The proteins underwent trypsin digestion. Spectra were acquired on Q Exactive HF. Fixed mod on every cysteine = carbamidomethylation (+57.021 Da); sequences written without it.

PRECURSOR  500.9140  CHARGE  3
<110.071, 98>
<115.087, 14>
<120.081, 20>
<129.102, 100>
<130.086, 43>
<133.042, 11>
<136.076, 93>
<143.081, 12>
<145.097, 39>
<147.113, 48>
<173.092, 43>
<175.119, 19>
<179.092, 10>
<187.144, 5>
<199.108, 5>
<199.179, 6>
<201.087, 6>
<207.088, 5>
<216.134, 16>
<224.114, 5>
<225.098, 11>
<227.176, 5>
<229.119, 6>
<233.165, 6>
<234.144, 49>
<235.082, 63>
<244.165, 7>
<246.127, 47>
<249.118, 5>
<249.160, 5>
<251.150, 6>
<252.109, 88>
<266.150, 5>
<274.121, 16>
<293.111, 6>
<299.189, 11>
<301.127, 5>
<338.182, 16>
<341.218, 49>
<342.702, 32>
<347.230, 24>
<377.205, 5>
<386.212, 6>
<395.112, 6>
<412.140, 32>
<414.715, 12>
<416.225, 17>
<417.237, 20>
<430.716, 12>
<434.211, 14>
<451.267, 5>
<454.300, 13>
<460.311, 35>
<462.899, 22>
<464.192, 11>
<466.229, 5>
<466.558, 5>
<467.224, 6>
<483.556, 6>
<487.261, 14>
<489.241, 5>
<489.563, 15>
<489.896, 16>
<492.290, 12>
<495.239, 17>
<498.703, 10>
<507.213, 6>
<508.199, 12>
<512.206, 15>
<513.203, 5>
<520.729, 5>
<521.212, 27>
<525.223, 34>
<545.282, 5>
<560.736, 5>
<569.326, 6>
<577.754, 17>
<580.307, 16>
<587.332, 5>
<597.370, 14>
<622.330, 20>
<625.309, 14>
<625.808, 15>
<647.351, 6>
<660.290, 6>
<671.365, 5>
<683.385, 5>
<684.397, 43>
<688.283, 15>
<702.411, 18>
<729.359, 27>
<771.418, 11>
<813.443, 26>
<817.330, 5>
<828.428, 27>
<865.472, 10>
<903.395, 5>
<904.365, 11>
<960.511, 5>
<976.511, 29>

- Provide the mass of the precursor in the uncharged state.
  1499.720 Da, which is the difference m/z − 1.00728 multiplied by 3.

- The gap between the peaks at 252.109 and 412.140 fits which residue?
  Gap 160.031: cysteine (C) with carbamidomethylation, residue mass 160.031.

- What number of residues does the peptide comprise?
  12 residues.

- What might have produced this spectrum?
  NHCLYESHLISK
Match probability: 0.99

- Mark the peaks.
  110.071: imm(H), 129.102: y1-H2O+, 130.086: y1-NH3+, 133.042: imm(C(cam)), 136.076: imm(Y), 147.113: y1+, 199.179: LI-CO internal, 207.088: SH-H2O internal, 216.134: y2-H2O+, 224.114: a2+, 225.098: SH internal, 227.176: LI internal, 234.144: y2+, 235.082: b2-NH3+, 246.127: CL-CO internal, 251.150: HL internal, 252.109: b2+, 274.121: CL internal, 293.111: YE internal, 299.189: y5++, 338.182: SHL internal, 342.702: y6++, 347.230: y3+, 395.112: b3-NH3+, 412.140: b3+, 451.267: SHLI internal, 460.311: y4+, 462.899: y11+++, 467.224: ESHL internal, 495.239: prec-NH3+++, 507.213: b4-H2O+, 508.199: b4-NH3+, 512.206: b8-H2O++, 521.212: b8++, 525.223: b4+, 577.754: b9++, 597.370: y5+, 625.309: y10++, 625.808: y10++ isotope, 660.290: a5+, 684.397: y6+, 688.283: b5+, 813.443: y7+, 817.330: b6+, 904.365: b7+, 976.511: y8+